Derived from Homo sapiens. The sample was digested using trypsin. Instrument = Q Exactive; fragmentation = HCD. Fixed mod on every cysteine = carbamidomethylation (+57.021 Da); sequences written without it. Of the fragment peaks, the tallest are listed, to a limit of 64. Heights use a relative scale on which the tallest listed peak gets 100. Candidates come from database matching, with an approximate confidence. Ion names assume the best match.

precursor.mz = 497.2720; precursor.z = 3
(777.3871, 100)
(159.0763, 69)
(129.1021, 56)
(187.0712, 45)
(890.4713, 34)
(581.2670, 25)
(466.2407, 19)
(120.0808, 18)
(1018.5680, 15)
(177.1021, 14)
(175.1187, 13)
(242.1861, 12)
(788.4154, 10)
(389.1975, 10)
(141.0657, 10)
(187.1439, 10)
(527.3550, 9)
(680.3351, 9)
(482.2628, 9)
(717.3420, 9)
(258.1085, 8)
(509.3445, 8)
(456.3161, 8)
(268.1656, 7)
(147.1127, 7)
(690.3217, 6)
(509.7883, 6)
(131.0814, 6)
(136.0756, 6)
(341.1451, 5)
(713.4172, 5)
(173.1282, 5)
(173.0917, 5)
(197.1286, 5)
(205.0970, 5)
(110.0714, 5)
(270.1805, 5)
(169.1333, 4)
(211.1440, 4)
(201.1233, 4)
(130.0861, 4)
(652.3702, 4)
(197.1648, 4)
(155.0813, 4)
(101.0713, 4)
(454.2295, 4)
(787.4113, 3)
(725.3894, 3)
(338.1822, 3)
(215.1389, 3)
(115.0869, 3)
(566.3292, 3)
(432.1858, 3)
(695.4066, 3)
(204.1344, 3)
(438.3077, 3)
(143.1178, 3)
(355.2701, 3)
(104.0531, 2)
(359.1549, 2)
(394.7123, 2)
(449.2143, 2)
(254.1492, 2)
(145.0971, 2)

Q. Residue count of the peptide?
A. 13 residues in total.

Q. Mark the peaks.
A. 175.1187 [y1 +R]; 338.1822 [y2 +Y]; 466.2407 [y3 +Q]; 581.2670 [y4 +D]; 680.3351 [y5 +V]; 777.3871 [y6 +P]; 389.1975 [y6++]; 890.4713 [y7 +L]; 1018.5680 [y8 +K]; 509.7883 [y8++]; 566.3292 [y9++ +I]; 652.3702 [y11++ +AT]; 187.0712 [b2 +DA]; 258.1085 [b3 +A]; 359.1549 [b4 +T]; 713.4172 [b7 +IKL]; 449.2143 [y3-NH3]; 341.1451 [b4-H2O]; 454.2295 [b5-H2O]; 695.4066 [b7-H2O]; 159.0763 [a2]; 145.0971 [internal AT-CO]; 155.0813 [internal AT-H2O]; 169.1333 [internal PV-CO]; 173.0917 [internal AT]; 187.1439 [internal TI-CO]; 197.1286 [internal PV]; 211.1440 [internal LP]; 215.1389 [internal TI]; 242.1861 [internal IK]; 355.2701 [internal IKL]; 438.3077 [internal KLPV]; 456.3161 [internal TIKL]; 101.0713 [immonium Q]; 136.0756 [immonium Y]

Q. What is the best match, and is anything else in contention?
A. DAATIKLPVDQYR - 0.99

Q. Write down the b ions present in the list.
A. b2, b3, b4 and b7.

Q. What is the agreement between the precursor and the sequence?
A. The m/z should be 497.2718 in theory, so the error is +0.4 ppm.

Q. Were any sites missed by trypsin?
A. The count is 1, after K6.